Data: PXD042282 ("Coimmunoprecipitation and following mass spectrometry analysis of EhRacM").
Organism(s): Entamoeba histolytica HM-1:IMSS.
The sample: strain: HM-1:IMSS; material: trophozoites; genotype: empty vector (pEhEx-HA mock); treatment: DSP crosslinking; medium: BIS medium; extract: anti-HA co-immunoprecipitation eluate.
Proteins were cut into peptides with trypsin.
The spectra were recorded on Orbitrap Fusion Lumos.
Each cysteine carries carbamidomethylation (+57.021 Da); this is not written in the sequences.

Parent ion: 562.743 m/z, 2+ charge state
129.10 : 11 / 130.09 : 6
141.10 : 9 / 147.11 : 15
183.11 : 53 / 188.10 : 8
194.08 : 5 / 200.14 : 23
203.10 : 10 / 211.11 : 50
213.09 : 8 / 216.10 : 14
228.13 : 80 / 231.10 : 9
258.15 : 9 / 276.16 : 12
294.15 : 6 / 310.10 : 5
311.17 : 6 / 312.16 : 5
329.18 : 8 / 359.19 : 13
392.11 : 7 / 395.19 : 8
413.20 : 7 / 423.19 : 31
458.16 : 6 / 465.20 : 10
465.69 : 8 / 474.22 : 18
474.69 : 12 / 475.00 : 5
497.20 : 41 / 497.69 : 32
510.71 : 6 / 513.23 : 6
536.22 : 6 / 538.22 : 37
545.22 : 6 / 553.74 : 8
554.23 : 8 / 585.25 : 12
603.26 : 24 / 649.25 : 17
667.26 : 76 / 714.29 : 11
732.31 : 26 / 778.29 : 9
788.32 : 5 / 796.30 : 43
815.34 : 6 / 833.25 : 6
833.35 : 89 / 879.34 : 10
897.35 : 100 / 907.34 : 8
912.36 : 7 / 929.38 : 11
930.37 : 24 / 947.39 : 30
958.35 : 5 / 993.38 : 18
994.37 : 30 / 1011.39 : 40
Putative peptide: LNTEEDM[+15.9949]EK - 0.99
Theoretical neutral mass: 1123.4703 Da
Bonds covered: 8 of 8
Order not fixed by the main ion series: none
Fragment annotation:
- 129.10: y1-H2O
- 130.09: y1-NH3
- 147.11: y1
- 188.10: internal NT-CO
- 200.14: a2
- 203.10: internal TE-CO
- 211.11: b2-NH3
- 213.09: internal TE-H2O
- 216.10: internal NT
- 228.13: b2
- 231.10: internal TE
- 258.15: y2-H2O
- 276.16: y2
- 311.17: b3-H2O
- 312.16: b3-NH3
- 329.18: b3
- 359.19: y3-CH4SO
- 392.11: internal EDM[+15.9949]
- 423.19: y3
- 474.22: y4-CH4SO
- 497.20: y8-H2O++
- 497.69: y8-NH3++
- 538.22: y4
- 553.74: parent-H2O++
- 554.23: parent-NH3++
- 603.26: y5-CH4SO
- 649.25: y5-H2O
- 667.26: y5
- 732.31: y6-CH4SO
- 778.29: y6-H2O
- 796.30: y6
- 833.35: y7-CH4SO
- 879.34: y7-H2O
- 897.35: y7
- 947.39: y8-CH4SO
- 993.38: y8-H2O
- 994.37: y8-NH3
- 1011.39: y8